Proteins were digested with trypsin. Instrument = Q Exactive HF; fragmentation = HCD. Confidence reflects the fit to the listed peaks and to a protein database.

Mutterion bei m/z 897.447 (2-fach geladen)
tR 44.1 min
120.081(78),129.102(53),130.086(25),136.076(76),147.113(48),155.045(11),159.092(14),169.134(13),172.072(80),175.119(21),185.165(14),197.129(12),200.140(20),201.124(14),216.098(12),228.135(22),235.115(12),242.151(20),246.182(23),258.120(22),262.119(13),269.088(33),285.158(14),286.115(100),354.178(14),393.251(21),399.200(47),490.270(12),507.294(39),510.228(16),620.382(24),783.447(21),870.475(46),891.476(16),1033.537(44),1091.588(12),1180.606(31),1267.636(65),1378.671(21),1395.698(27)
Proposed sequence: NGNLQSFYSYLNFVK (confident)
Mods: none | Calculated monoisotopic mass: 1792.8784 Da | Explained intensity: 88% | Backbone bonds with an ion: 13 of 14
Interpreted peaks: {"120.08": "F immonium", "129.10": "y_1-H2O", "130.09": "y_1-NH3", "136.08": "Y immonium", "147.11": "y_1", "155.05": "b_2-NH3", "172.07": "b_2", "200.14": "int. NL-CO", "216.10": "int. QS", "228.14": "int. NL", "242.15": "int. LQ", "246.18": "y_2", "258.12": "a_3", "262.12": "int. NF", "269.09": "b_3-NH3", "285.16": "int. GNL", "286.12": "b_3", "393.25": "y_3", "399.20": "b_4", "490.27": "y_4-NH3", "507.29": "y_4", "510.23": "b_5-NH3", "620.38": "y_5", "783.45": "y_6", "870.48": "y_7", "1033.54": "y_8", "1180.61": "y_9", "1267.64": "y_10", "1378.67": "y_11-NH3", "1395.70": "y_11"}